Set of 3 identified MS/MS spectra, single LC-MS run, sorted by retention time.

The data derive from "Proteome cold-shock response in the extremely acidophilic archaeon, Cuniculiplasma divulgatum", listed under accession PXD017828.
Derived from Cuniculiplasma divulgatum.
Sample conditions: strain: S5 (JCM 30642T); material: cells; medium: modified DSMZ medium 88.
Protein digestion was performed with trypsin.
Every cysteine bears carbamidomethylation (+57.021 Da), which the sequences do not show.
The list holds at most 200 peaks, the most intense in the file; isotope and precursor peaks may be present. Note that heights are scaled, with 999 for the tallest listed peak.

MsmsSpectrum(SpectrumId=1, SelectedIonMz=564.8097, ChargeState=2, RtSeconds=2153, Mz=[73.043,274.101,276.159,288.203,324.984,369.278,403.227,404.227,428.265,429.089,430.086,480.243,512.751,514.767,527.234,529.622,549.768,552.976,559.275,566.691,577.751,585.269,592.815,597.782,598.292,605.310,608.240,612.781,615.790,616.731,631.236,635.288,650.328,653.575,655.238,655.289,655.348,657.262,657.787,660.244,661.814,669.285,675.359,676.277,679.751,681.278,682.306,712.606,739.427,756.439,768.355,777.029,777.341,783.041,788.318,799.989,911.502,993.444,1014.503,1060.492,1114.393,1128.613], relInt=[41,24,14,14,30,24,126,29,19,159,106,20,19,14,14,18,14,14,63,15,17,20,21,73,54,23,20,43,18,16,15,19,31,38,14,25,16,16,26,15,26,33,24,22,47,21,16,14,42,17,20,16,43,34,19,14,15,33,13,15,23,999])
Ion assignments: [(428.265, "y(3) +RPR"), (756.439, "y(7)"), (274.101, "b(3) +SGE"), (739.427, "y(7)-NH3"), (1128.613, "prec")]
Hits: {"SGEVGGLTRPR": 0.90}
Monoisotopic mass: 1127.6047 Da; Intensity explained: 39%

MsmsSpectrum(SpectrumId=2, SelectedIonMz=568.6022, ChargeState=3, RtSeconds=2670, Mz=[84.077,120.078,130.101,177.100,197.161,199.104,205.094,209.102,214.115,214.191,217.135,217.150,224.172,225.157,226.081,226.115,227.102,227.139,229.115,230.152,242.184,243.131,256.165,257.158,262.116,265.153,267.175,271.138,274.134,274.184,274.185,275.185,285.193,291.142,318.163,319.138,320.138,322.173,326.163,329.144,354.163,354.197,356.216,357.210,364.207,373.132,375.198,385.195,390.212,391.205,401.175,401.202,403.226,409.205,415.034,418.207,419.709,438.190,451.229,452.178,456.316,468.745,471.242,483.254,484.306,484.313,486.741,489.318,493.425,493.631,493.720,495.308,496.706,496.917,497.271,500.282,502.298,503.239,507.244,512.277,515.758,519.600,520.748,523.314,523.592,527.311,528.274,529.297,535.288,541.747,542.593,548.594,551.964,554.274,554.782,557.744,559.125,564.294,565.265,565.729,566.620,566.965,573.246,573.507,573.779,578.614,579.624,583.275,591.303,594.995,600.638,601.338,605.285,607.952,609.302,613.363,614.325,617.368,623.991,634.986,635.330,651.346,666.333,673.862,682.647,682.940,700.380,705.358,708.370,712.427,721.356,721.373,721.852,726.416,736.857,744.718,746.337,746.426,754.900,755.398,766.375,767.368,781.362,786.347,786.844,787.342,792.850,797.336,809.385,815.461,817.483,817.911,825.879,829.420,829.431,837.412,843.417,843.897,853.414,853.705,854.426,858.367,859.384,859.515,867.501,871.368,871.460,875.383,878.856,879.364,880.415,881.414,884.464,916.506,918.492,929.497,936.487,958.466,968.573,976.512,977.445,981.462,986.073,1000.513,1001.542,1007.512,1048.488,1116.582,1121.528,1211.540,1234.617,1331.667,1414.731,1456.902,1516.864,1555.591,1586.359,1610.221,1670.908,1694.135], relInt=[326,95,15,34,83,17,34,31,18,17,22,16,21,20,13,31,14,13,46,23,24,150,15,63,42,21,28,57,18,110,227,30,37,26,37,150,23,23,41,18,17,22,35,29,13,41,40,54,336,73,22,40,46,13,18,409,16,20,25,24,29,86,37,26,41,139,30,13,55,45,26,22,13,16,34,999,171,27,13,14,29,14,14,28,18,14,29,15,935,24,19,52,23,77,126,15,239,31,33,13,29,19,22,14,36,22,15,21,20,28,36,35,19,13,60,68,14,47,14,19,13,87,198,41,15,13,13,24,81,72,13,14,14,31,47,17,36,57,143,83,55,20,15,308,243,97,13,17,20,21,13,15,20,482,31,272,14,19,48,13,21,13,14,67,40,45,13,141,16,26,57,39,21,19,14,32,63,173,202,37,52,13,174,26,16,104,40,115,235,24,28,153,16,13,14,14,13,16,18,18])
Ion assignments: [(274.185, "y(2) +VR"), (829.420, "y(7)"), (958.466, "y(8) +E"), (1121.528, "y(9) +Y"), (1234.617, "y(10) +I"), (1331.667, "y(11) +P"), (666.333, "y(11)++"), (373.132, "b(3) +ENE"), (583.275, "b(5) +PI"), (746.337, "b(6) +Y"), (875.383, "b(7) +E"), (257.158, "y(2)-NH3"), (609.302, "y(10)-NH3++"), (721.852, "y(12)-H2O++"), (226.081, "b(2)-H2O"), (452.178, "b(4)-H2O"), (565.265, "b(5)-H2O"), (858.367, "b(7)-NH3")]
Hits: {"ENEPIYEPSQDQVR": 0.90}
Monoisotopic mass: 1702.7798 Da; Intensity explained: 16%

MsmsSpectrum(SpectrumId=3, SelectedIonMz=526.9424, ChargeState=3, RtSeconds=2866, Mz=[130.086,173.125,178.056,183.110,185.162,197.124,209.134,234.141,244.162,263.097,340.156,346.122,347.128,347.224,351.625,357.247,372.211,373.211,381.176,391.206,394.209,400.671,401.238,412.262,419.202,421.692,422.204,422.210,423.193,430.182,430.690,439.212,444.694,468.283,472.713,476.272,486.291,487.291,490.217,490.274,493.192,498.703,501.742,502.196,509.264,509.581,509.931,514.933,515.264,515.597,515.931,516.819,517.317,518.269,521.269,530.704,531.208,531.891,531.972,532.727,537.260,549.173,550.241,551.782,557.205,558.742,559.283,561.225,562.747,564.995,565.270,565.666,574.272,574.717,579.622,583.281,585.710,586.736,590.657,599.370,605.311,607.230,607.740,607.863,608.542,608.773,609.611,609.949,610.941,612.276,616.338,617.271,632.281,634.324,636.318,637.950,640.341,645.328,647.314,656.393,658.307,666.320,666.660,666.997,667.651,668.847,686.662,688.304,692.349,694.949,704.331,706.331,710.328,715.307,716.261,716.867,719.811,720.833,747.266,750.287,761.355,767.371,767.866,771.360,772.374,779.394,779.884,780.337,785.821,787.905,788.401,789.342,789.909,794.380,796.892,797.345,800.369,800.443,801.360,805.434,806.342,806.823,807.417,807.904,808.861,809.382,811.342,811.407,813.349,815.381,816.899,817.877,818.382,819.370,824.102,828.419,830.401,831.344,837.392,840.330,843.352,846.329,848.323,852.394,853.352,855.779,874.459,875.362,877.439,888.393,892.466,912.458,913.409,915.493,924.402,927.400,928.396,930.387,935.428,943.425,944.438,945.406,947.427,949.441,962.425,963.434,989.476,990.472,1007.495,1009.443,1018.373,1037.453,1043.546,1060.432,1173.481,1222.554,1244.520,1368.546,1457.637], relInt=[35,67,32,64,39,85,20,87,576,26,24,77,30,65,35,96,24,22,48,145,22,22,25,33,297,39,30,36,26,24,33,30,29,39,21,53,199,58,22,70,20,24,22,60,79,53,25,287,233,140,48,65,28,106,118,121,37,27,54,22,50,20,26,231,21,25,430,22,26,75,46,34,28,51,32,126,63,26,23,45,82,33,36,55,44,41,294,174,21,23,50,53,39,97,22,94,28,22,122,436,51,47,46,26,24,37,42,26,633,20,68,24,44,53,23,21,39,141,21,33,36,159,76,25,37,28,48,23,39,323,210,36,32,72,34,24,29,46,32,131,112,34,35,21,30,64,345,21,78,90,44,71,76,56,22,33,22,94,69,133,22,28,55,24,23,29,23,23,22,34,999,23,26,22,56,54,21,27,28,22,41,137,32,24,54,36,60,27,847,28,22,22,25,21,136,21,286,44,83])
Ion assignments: [(244.162, "y(2) +PK"), (357.247, "y(3) +I"), (486.291, "y(4) +E"), (599.370, "y(5) +I"), (656.393, "y(6) +G"), (372.211, "y(7)++ +S"), (800.443, "y(8) +G"), (1043.546, "y(10) +EN"), (640.341, "y(12)++ +HV"), (668.847, "y(13)++ +G"), (1222.554, "b(12)"), (130.086, "y(1)-NH3"), (468.283, "y(4)-H2O"), (716.867, "y(14)-NH3++"), (419.202, "b(4)-H2O"), (518.269, "b(5)-H2O"), (647.314, "b(6)-H2O"), (761.355, "b(7)-H2O"), (381.176, "b(7)-H2O++"), (819.370, "b(8)-NH3"), (962.425, "b(10)-H2O"), (521.269, "prec-NH3+++"), (789.909, "prec++"), (487.291, "y(4) M+1"), (963.434, "b(10)-H2O M+1")]
Hits: {"EIGHVENGSGIEIPK": 0.99}
Monoisotopic mass: 1577.8049 Da; Intensity explained: 17%